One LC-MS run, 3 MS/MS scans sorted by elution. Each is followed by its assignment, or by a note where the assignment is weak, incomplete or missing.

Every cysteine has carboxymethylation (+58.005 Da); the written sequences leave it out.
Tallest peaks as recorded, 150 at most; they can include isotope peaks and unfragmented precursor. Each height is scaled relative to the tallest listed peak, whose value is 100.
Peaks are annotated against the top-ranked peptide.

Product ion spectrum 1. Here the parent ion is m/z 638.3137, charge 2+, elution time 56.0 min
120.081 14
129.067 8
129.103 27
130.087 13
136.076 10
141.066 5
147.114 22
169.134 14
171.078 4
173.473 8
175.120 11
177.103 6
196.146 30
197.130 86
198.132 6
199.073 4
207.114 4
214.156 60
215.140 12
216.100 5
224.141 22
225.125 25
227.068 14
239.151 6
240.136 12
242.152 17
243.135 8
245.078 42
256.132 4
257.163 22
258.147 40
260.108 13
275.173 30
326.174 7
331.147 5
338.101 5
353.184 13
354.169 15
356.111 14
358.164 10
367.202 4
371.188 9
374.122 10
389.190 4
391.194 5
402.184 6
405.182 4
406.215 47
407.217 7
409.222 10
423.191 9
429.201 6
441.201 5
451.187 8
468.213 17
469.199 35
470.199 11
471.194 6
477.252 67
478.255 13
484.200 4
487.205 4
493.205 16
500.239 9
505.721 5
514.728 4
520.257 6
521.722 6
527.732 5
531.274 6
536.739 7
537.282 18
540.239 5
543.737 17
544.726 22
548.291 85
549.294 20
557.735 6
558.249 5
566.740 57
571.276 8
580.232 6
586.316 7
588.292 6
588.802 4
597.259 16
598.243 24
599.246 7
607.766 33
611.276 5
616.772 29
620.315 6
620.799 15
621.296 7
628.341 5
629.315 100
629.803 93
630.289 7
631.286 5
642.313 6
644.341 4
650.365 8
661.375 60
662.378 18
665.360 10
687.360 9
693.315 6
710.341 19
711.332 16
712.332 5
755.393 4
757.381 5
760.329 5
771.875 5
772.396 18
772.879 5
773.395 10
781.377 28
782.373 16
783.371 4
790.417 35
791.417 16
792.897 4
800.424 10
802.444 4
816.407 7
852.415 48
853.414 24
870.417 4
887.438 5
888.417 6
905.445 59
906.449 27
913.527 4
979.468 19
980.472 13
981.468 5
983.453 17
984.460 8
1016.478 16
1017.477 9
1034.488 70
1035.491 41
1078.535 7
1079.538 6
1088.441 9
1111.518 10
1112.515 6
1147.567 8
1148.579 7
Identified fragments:
* 147.114 = y1
* 275.173 = y2
* 406.215 = y3
* 477.252 = y4
* 548.291 = y5
* 661.375 = y6
* 790.417 = y7
* 905.445 = y8
* 1034.488 = y9
* 1147.567 = y10
* 242.152 = b2
* 870.417 = b8
* 129.103 = y1-H2O
* 130.087 = y1-NH3
* 257.163 = y2-H2O
* 258.147 = y2-NH3
* 389.190 = y3-NH3
* 644.341 = y6-NH3
* 887.438 = y8-H2O
* 888.417 = y8-NH3
* 1016.478 = y9-H2O
* 224.141 = b2-H2O
* 225.125 = b2-NH3
* 353.184 = b3-H2O
* 354.169 = b3-NH3
* 468.213 = b4-H2O
* 469.199 = b4-NH3
* 597.259 = b5-H2O
* 598.243 = b5-NH3
* 710.341 = b6-H2O
* 781.377 = b7-H2O
* 852.415 = b8-H2O
* 983.453 = b9-H2O
* 1111.518 = b10-H2O
* 214.156 = a2
* 629.315 = precursor-H2O(2+)
* 629.803 = precursor-NH3(2+)
* 215.140 = LE-CO internal
* 227.068 = ED-H2O internal
* 243.135 = LE internal
* 245.078 = ED internal
* 260.108 = MQ internal
* 331.147 = AMQ internal
* 356.111 = EDE-H2O internal
* 358.164 = LED internal
* 374.122 = EDE internal
* 402.184 = AAMQ internal
* 429.201 = DELA internal
* 487.205 = LEDE internal
* 407.217 = y3 iso1
* 470.199 = b4-NH3 iso1
* 478.255 = y4 iso1
* 549.294 = y5 iso1
* 599.246 = b5-NH3 iso1
* 662.378 = y6 iso1
* 791.417 = y7 iso1
* 853.414 = b8-H2O iso1
* 906.449 = y8 iso1
* 984.460 = b9-H2O iso1
* 1017.477 = y9-H2O iso1
* 1035.491 = y9 iso1
* 1112.515 = b10-H2O iso1
* 1148.579 = y10 iso1
Proposed peptide: QLEDELAAMQK [confident]

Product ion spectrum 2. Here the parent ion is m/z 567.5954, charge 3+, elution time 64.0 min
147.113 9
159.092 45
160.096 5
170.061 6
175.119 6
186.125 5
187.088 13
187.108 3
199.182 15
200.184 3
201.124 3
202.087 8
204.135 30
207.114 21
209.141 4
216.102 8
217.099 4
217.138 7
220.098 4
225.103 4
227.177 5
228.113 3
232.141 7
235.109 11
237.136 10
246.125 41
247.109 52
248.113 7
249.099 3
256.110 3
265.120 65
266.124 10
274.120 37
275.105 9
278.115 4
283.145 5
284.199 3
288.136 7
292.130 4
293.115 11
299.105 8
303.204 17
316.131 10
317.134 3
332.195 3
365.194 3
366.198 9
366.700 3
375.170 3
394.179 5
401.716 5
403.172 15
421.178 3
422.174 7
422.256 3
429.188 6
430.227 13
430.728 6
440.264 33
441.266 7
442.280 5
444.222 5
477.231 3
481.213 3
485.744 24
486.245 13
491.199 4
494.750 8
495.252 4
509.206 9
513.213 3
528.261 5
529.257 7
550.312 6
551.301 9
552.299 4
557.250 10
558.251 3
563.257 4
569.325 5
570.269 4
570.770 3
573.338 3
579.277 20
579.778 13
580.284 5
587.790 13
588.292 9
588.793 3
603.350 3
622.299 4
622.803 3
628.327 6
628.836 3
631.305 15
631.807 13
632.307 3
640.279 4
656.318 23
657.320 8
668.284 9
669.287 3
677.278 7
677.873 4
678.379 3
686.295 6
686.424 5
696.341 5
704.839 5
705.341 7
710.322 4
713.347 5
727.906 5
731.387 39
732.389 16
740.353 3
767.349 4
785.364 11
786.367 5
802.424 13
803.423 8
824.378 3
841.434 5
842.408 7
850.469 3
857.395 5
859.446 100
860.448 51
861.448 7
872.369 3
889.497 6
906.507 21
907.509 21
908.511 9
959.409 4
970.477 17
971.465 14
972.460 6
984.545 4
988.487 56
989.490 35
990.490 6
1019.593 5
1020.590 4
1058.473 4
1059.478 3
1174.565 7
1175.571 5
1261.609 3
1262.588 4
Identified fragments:
* 147.113 = y1
* 204.135 = y2
* 303.204 = y3
* 440.264 = y4
* 731.387 = y6
* 366.198 = y6(2+)
* 802.424 = y7
* 401.716 = y7(2+)
* 859.446 = y8
* 430.227 = y8(2+)
* 988.487 = y9
* 494.750 = y9(2+)
* 1174.565 = y10
* 587.790 = y10(2+)
* 1261.609 = y11
* 631.305 = y11(2+)
* 704.839 = y12(2+)
* 293.115 = b2
* 186.125 = y2-H2O
* 187.108 = y2-NH3
* 422.256 = y4-H2O
* 551.301 = y5-NH3
* 970.477 = y9-H2O
* 971.465 = y9-NH3
* 485.744 = y9-H2O(2+)
* 579.277 = y10-NH3(2+)
* 622.299 = y11-H2O(2+)
* 275.105 = b2-H2O
* 422.174 = b3-H2O
* 509.206 = b4-H2O
* 265.120 = a2
* 207.114 = FS-CO internal
* 209.141 = HV-CO internal
* 217.099 = FS-H2O internal
* 235.109 = FS internal
* 237.136 = HV internal
* 246.125 = SW-CO internal
* 256.110 = SW-H2O internal
* 266.124 = QH internal
* 274.120 = SW internal
* 288.136 = WE-CO internal
* 292.130 = YQ internal
* 316.131 = WE internal
* 365.194 = QHV internal
* 429.188 = YQH internal
* 528.261 = YQHV internal
* 159.092 = immonium W
* 160.096 = immonium W iso1
* 317.134 = WE internal iso1
* 366.700 = y6(2+) iso1
* 430.728 = y8(2+) iso1
* 441.266 = y4 iso1
* 486.245 = y9-H2O(2+) iso1
* 495.252 = y9(2+) iso1
* 552.299 = y5-NH3 iso1
* 579.778 = y10-NH3(2+) iso1
* 580.284 = y10-NH3(2+) iso2
* 588.292 = y10(2+) iso1
* 588.793 = y10(2+) iso2
* 622.803 = y11-H2O(2+) iso1
* 631.807 = y11(2+) iso1
* 632.307 = y11(2+) iso2
* 705.341 = y12(2+) iso1
* 732.389 = y6 iso1
* 803.423 = y7 iso1
* 860.448 = y8 iso1
* 861.448 = y8 iso2
* 972.460 = y9-NH3 iso1
* 989.490 = y9 iso1
* 990.490 = y9 iso2
* 1175.571 = y10 iso1
Proposed peptide: EYFSWEGAYQHVGK [confident]

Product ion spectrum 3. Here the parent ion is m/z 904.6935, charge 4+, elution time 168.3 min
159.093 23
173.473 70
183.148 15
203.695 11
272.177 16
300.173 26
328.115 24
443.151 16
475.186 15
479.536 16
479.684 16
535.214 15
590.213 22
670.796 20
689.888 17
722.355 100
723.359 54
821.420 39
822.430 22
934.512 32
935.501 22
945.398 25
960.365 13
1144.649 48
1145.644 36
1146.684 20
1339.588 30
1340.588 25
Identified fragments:
* 722.355 = y5
* 821.420 = y6
* 934.512 = y7
* 1144.649 = y9
* 945.398 = b9
* 1339.588 = b13-H2O
* 272.177 = IW-CO internal
* 300.173 = IW internal
* 328.115 = DPD internal
* 475.186 = PDDF internal
* 159.093 = immonium W
* 723.359 = y5 iso1
* 822.430 = y6 iso1
* 1145.644 = y9 iso1
* 1340.588 = b13-H2O iso1
Proposed peptide: SVAQDNTDNPDLSIIWIDPDDFPLLVPYWEK [possible]

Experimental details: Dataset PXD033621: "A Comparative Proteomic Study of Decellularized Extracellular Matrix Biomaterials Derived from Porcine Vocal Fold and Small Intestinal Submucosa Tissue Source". The material is from Sus scrofa. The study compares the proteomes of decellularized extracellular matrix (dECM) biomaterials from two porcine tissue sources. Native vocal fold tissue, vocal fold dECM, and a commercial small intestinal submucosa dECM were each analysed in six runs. Sample details: material: vocal fold; treatment: decellularized. Proteins were digested with trypsin. Acquisition instrument: Orbitrap Fusion.